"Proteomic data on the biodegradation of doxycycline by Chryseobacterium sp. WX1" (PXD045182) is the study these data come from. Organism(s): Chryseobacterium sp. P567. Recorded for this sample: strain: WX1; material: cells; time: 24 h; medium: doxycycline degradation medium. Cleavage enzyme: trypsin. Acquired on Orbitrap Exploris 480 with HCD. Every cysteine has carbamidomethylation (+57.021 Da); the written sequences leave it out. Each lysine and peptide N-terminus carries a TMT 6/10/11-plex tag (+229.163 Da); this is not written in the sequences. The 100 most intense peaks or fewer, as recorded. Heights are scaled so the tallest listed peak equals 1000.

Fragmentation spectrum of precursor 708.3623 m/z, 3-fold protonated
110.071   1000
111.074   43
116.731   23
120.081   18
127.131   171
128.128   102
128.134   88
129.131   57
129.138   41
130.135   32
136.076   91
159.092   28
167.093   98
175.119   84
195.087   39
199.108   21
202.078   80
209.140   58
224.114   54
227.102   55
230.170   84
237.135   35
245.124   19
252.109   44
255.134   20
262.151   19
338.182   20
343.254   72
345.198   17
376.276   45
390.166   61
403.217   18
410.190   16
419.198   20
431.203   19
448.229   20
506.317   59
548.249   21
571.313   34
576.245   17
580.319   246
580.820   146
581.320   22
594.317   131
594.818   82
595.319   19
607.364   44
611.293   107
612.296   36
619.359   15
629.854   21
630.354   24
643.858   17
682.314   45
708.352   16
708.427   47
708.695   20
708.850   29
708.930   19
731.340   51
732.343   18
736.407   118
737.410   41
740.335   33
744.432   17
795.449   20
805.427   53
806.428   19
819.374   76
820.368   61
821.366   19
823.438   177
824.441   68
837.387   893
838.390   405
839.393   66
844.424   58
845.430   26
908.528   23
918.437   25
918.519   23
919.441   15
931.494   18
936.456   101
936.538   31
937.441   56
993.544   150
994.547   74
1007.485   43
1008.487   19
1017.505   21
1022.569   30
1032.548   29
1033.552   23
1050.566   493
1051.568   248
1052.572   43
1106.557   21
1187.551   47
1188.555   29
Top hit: LYTESLGGHVPEYWSR
P(correct): 0.99
PTMs: only the fixed ones
Calculated monoisotopic mass: 2122.0686 Da
Error: -1.7 ppm
Share of listed intensity explained: 80%
Observed mass: 2122.065 Da
Matched peaks: y1 at 175.119; y2 at 262.151; y3 at 448.229; y4 at 611.293; y5 at 740.335; y6 at 837.387; y6(2+) at 419.198; y7 at 936.456; y10 at 1187.551; b1 at 343.254; b2 at 506.317; b3 at 607.364; b4 at 736.407; b5 at 823.438; b7 at 993.544; b8 at 1050.566; b9(2+) at 594.317; y2-17 at 245.124; y3-17 at 431.203; y6-18 at 819.374; y6-18(2+) at 410.190; b5-18 at 805.427; b6-18 at 918.519; b8-18 at 1032.548; a5 at 795.449; a8 at 1022.569; internal GH-28 at 167.093; internal GH at 195.087; internal PE-28 at 199.108; internal HV-28 at 209.140; internal PE at 227.102; internal HV at 237.135; internal GGH at 252.109; internal PEY at 390.166; internal PEYW at 576.245; imm(H) at 110.071; imm(Y) at 136.076; imm(W) at 159.092; tag ion at 230.170; reporter ion at 127.131; reporter ion at 128.128; reporter ion at 128.134; reporter ion at 129.131; reporter ion at 129.138; reporter ion at 130.135; imm(H)+i at 111.074; b9(2+)+i at 594.818; b9(2+)+2i at 595.319; y4+i at 612.296; b4+i at 737.410; b5-18+i at 806.428; b5+i at 824.441; y6+i at 838.390; y6+2i at 839.393; b7+i at 994.547; b8-18+i at 1033.552; b8+i at 1051.568; b8+2i at 1052.572; y10+i at 1188.555